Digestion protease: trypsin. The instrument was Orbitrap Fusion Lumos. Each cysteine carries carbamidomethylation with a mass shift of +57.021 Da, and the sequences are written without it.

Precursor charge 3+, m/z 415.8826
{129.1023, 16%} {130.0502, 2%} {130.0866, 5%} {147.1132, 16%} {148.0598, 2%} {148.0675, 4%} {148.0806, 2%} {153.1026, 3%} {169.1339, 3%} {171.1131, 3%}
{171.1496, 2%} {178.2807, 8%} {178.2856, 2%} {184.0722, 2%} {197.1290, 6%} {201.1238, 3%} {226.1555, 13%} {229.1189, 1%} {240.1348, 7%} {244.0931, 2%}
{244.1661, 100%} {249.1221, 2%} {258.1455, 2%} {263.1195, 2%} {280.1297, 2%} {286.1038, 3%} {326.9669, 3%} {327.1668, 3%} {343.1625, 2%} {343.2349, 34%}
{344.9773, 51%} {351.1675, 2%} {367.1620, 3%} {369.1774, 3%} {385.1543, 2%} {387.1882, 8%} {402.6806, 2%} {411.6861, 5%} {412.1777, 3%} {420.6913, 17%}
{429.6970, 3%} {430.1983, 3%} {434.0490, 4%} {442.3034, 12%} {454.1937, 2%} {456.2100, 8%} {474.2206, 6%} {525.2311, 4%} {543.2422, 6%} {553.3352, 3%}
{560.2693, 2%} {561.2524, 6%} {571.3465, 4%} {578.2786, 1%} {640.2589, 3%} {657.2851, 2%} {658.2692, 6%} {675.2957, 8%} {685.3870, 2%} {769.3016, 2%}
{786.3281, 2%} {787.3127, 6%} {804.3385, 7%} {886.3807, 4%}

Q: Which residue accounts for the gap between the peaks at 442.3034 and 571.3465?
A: The gap comes to 129.0431. The residue that fits is glutamate (E), residue mass 129.0426.

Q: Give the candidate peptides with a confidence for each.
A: {"KEESSNEVVPK": "99%"}

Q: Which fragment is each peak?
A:
| m/z | ion |
|---|---|
| 244.1661 | y2+ |
| 343.2349 | y3+ |
| 147.1132 | y1+ |
| 129.1023 | y1-H2O+ |
| 226.1555 | y2-H2O+ |
| 442.3034 | y4+ |
| 675.2957 | b6+ |
| 387.1882 | b3+ |
| 456.2100 | b4-H2O+ |
| 240.1348 | b2-H2O+ |
| 804.3385 | b7+ |
| 543.2422 | b5-H2O+ |
| 658.2692 | b6-NH3+ |
| 474.2206 | b4+ |
| 561.2524 | b5+ |
| 197.1290 | internal-VP |
| 787.3127 | b7-NH3+ |
| 130.0866 | y1-NH3+ |
| 571.3465 | y5+ |
| 886.3807 | b8-NH3+ |
| 369.1774 | b3-H2O+ |
| 169.1339 | internal-VP-CO |
| 553.3352 | y5-H2O+ |
| 201.1238 | internal-EV-CO |
| 244.0931 | internal-NE |
| 258.1455 | b2+ |
| 343.1625 | internal-NEV |
| 685.3870 | y6+ |
| 786.3281 | b7-H2O+ |
| 657.2851 | b6-H2O+ |
| 229.1189 | internal-EV |

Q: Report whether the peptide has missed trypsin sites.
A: Count: 1. Location: after K1.

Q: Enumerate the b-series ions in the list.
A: b2, b3, b4, b5, b6 and b7.

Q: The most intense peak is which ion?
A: m/z 244.1661: y2+, the last 2 residues (PK), charge 1+.

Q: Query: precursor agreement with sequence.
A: The mass error is +0.9 ppm, as the calculated m/z is 415.8822.